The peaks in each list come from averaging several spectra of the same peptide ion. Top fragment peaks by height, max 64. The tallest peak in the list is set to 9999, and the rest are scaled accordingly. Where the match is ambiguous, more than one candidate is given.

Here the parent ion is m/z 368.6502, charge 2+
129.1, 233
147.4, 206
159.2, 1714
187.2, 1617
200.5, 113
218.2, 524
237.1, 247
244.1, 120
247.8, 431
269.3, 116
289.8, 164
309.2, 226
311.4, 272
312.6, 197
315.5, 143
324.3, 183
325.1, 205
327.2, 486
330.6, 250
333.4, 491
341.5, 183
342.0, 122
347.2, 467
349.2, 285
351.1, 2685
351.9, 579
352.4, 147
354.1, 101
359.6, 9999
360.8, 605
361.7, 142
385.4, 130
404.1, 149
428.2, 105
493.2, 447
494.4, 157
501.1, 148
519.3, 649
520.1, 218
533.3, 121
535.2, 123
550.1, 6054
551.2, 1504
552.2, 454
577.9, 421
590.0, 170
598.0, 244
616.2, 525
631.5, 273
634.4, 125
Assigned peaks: 218.2 [y2]; 333.4 [y3]; 493.2 [y4]; 550.1 [y5]; 311.4 [y6^2]; 187.2 [b2]; 519.3 [b5]; 129.1 [y1-H2O]; 159.2 [a2]; 359.6 [prec-H2O^2]; 494.4 [y4 isotope]; 551.2 [y5 isotope]
Sequence: DAGC(cam)DAK
Match confidence: secure, 99%
Explained intensity: 67%
Bonds covered: 5 of 6
Stretches of unproven order: A6-K7

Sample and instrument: The specimen is from Escherichia coli. MS/MS fragmentation: CID. Fragment m/z values are accurate only to about 0.5.